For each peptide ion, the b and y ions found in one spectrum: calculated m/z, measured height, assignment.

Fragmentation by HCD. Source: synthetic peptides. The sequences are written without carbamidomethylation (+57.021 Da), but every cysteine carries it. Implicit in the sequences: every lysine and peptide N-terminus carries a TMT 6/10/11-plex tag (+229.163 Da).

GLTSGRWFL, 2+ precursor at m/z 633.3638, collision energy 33
	pic 132.102 / 0.070 [y1]
	pic 279.170 / 0.360 [y2]
	pic 287.192 / 0.180 [b1]
	pic 400.276 / 0.300 [b2]
	pic 401.243 / 1.000 [b6^2+]
	pic 494.282 / 0.210 [b7^2+]
	pic 501.323 / 0.210 [b3]
	pic 567.817 / 0.450 [b8^2+]
	pic 588.355 / 0.160 [b4]
	pic 645.377 / 0.120 [b5]
	pic 678.372 / 0.050 [y5]
	pic 765.404 / 0.130 [y6]
	pic 801.478 / 0.050 [b6]
	pic 866.452 / 0.210 [y7]
	pic 979.536 / 0.080 [y8]

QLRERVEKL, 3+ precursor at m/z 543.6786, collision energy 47
	pic 132.102 / 0.070 [y1]
	pic 314.211 / 0.090 [b3^2+]
	pic 358.229 / 1.000 [b1]
	pic 359.239 / 0.130 [y4^2+]
	pic 437.290 / 0.190 [y5^2+]
	pic 456.782 / 0.100 [b5^2+]
	pic 471.313 / 0.430 [b2]
	pic 489.360 / 0.510 [y2]
	pic 501.811 / 0.070 [y6^2+]
	pic 506.317 / 0.280 [b6^2+]
	pic 570.838 / 0.240 [b7^2+]
	pic 618.402 / 0.420 [y3]
	pic 627.414 / 0.140 [b3]
	pic 717.471 / 0.450 [y4]
	pic 756.457 / 0.210 [b4]
	pic 1140.669 / 0.090 [b7]

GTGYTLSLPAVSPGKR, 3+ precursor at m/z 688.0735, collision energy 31
	pic 175.119 / 0.195 [y1]
	pic 287.192 / 0.057 [b1]
	pic 343.729 / 0.184 [y4^2+]
	pic 387.245 / 0.092 [y5^2+]
	pic 388.239 / 0.057 [b2]
	pic 436.779 / 0.057 [y6^2+]
	pic 445.261 / 0.057 [b3]
	pic 520.824 / 1.000 [y8^2+]
	pic 577.366 / 0.149 [y9^2+]
	pic 608.324 / 0.207 [b4]
	pic 620.882 / 0.103 [y10^2+]
	pic 677.424 / 0.080 [y11^2+]
	pic 686.451 / 0.149 [y4]
	pic 709.372 / 0.287 [b5]
	pic 727.948 / 0.138 [y12^2+]
	pic 773.483 / 0.230 [y5]
	pic 809.480 / 0.057 [y13^2+]
	pic 822.456 / 0.195 [b6]
	pic 837.991 / 0.103 [y14^2+]
	pic 872.552 / 0.103 [y6]
	pic 888.514 / 0.069 [y15^2+]
	pic 909.488 / 0.494 [b7]
	pic 943.589 / 0.103 [y7]
	pic 944.551 / 0.230 [b15^2+]
	pic 1022.572 / 0.483 [b8]
	pic 1040.641 / 0.965 [y8]
	pic 1153.725 / 0.034 [y9]
	pic 1190.662 / 0.046 [b10]
	pic 1240.757 / 0.080 [y10]
	pic 1376.762 / 0.034 [b12]

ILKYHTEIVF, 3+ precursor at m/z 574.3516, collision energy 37
	pic 166.086 / 0.130 [y1]
	pic 265.155 / 0.070 [y2]
	pic 343.254 / 0.050 [b1]
	pic 407.302 / 0.180 [b3^2+]
	pic 456.338 / 0.020 [b2]
	pic 488.833 / 0.860 [b4^2+]
	pic 557.363 / 0.540 [b5^2+]
	pic 607.887 / 0.210 [b6^2+]
	pic 672.408 / 1.000 [b7^2+]
	pic 728.950 / 0.130 [b8^2+]
	pic 778.484 / 0.010 [b9^2+]
	pic 813.596 / 0.020 [b3]
	pic 976.660 / 0.010 [b4]

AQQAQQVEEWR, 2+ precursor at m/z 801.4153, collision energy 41
	pic 175.119 / 0.730 [y1]
	pic 301.207 / 0.620 [b1]
	pic 361.198 / 1.000 [y2]
	pic 429.266 / 0.570 [b2]
	pic 490.241 / 0.250 [y3]
	pic 557.324 / 0.670 [b3]
	pic 619.283 / 0.100 [y4]
	pic 628.362 / 0.510 [b4]
	pic 718.352 / 0.080 [y5]
	pic 756.420 / 0.450 [b5]
	pic 846.410 / 0.050 [y6]
	pic 884.479 / 0.340 [b6]
	pic 974.469 / 0.070 [y7]
	pic 983.547 / 0.090 [b7]
	pic 1045.506 / 0.130 [y8]
	pic 1112.590 / 0.090 [b8]
	pic 1173.565 / 0.070 [y9]
	pic 1241.632 / 0.040 [b9]
	pic 1301.623 / 0.060 [y10]

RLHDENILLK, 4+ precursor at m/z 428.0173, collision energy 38
	pic 318.711 / 0.030 [b3^2+]
	pic 376.224 / 0.220 [b4^2+]
	pic 376.276 / 0.320 [y1]
	pic 386.271 / 0.020 [b1]
	pic 440.746 / 0.200 [b5^2+]
	pic 489.360 / 0.500 [y2]
	pic 497.767 / 1.000 [b6^2+]
	pic 554.309 / 0.080 [b7^2+]
	pic 602.444 / 0.040 [y3]
	pic 751.441 / 0.010 [b4]
	pic 994.527 / 0.050 [b6]

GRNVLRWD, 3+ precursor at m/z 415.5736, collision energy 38
	pic 134.045 / 0.220 [y1]
	pic 222.150 / 0.720 [b2^2+]
	pic 279.172 / 0.500 [b3^2+]
	pic 287.192 / 0.280 [b1]
	pic 320.124 / 0.220 [y2]
	pic 328.706 / 0.470 [b4^2+]
	pic 385.248 / 0.490 [b5^2+]
	pic 443.293 / 0.280 [b2]
	pic 463.298 / 0.150 [b6^2+]
	pic 476.225 / 0.630 [y3]
	pic 479.764 / 0.040 [y7^2+]
	pic 557.336 / 0.070 [b3]
	pic 589.309 / 1.000 [y4]
	pic 656.404 / 0.070 [b4]
	pic 688.378 / 0.280 [y5]
	pic 769.488 / 0.090 [b5]
	pic 802.421 / 0.230 [y6]

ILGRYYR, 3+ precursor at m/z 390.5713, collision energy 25
	pic 175.119 / 0.730 [y1]
	pic 251.126 / 0.140 [y3^2+]
	pic 335.234 / 0.900 [b4^2+]
	pic 338.182 / 0.500 [y2]
	pic 343.254 / 1.000 [b1]
	pic 414.230 / 0.330 [y6^2+]
	pic 416.766 / 0.320 [b5^2+]
	pic 456.338 / 0.340 [b2]
	pic 498.297 / 0.730 [b6^2+]
	pic 501.246 / 0.820 [y3]
	pic 513.360 / 0.320 [b3]

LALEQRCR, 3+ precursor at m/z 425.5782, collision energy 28
	pic 175.119 / 0.070 [y1]
	pic 310.158 / 1.000 [y4^2+]
	pic 335.150 / 0.040 [y2]
	pic 343.254 / 0.040 [b1]
	pic 414.291 / 0.210 [b2]
	pic 466.740 / 0.040 [y7^2+]
	pic 470.793 / 0.040 [b6^2+]
	pic 527.375 / 0.160 [b3]
	pic 550.808 / 0.040 [b7^2+]
	pic 656.418 / 0.260 [b4]

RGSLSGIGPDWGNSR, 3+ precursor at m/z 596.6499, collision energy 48
	pic 175.119 / 0.450 [y1]
	pic 193.639 / 0.060 [b1^2+]
	pic 222.150 / 0.090 [b2^2+]
	pic 262.151 / 0.170 [y2]
	pic 265.666 / 0.150 [b3^2+]
	pic 322.208 / 0.050 [b4^2+]
	pic 365.724 / 0.200 [b5^2+]
	pic 376.194 / 0.070 [y3]
	pic 386.271 / 0.150 [b1]
	pic 394.235 / 0.350 [b6^2+]
	pic 416.191 / 0.150 [y7^2+]
	pic 433.215 / 0.580 [y4]
	pic 443.293 / 0.030 [b2]
	pic 450.777 / 0.050 [b7^2+]
	pic 479.288 / 0.080 [b8^2+]
	pic 530.325 / 0.080 [b3]
	pic 585.327 / 0.090 [b10^2+]
	pic 619.295 / 1.000 [y5]
	pic 643.409 / 0.050 [b4]
	pic 730.441 / 0.110 [b5]
	pic 734.322 / 0.240 [y6]
	pic 787.462 / 0.280 [b6]
	pic 831.374 / 0.060 [y7]
	pic 888.396 / 0.110 [y8]
	pic 900.546 / 0.030 [b7]
	pic 957.568 / 0.020 [b8]
	pic 1169.648 / 0.010 [b10]

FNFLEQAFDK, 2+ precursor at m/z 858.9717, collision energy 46
	pic 376.276 / 0.680 [y1]
	pic 377.239 / 0.580 [b1]
	pic 491.282 / 1.000 [b2]
	pic 638.350 / 0.650 [b3]
	pic 709.408 / 0.090 [y4]
	pic 751.434 / 0.260 [b4]
	pic 837.467 / 0.040 [y5]
	pic 880.477 / 0.230 [b5]
	pic 966.509 / 0.030 [y6]
	pic 1008.535 / 0.090 [b6]
	pic 1079.593 / 0.030 [y7]

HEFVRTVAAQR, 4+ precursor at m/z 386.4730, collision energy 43
	pic 175.119 / 1.000 [y1]
	pic 184.118 / 0.600 [b1^2+]
	pic 248.639 / 0.170 [b2^2+]
	pic 300.175 / 0.170 [b5^3+]
	pic 303.178 / 0.310 [y2]
	pic 322.174 / 0.130 [b3^2+]
	pic 333.857 / 0.030 [b6^3+]
	pic 367.229 / 0.980 [b1]
	pic 371.708 / 0.030 [b4^2+]
	pic 374.215 / 0.480 [y3]
	pic 401.238 / 0.060 [y7^2+]
	pic 445.252 / 0.450 [y4]
	pic 449.758 / 0.220 [b5^2+]
	pic 450.772 / 0.180 [y8^2+]
	pic 496.272 / 0.290 [b2]
	pic 500.282 / 0.090 [b6^2+]
	pic 524.307 / 0.140 [y9^2+]
	pic 544.320 / 0.110 [y5]
	pic 549.817 / 0.050 [b7^2+]
	pic 588.828 / 0.040 [y10^2+]
	pic 643.340 / 0.110 [b3]
	pic 645.368 / 0.170 [y6]
	pic 742.409 / 0.060 [b4]